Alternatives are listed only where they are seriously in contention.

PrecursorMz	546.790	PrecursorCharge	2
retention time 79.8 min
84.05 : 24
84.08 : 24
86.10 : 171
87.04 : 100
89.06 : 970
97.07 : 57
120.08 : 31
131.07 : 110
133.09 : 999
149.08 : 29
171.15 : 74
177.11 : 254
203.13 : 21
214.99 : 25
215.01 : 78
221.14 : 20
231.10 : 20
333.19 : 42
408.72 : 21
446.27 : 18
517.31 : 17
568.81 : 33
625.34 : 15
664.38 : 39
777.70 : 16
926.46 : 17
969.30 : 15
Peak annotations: 333.19: y(2) +WK; 446.27: y(3) +L; 517.31: y(4) +A; 664.38: y(5) +F; 231.10: a(2); 84.05: E-H2O immonium; 84.08: K-NH3 immonium; 86.10: L/I immonium; 120.08: F immonium
Best hit: EEGLFALWK, 90%
Chemical formula: C53H77N11O14; Monoisotopic mass: 1091.5651 Da; Explained intensity: 12%; Bonds covered: 4 of 8; From protein: Dicarboxylate/tricarboxylate carrier (PF3D7_0823900, Q8IB73); Location: 181-189; Order not fixed by the main ion series: E1-L4, W8-K9

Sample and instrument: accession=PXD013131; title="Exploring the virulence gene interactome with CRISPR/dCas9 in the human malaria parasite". The biological source of the sample is Plasmodium falciparum 3D7. Experimental condition: strain: 3D7. Enzymatic digestion was performed using trypsin. Fragment spectra were generated by HCD and measured on Q Exactive HF-X.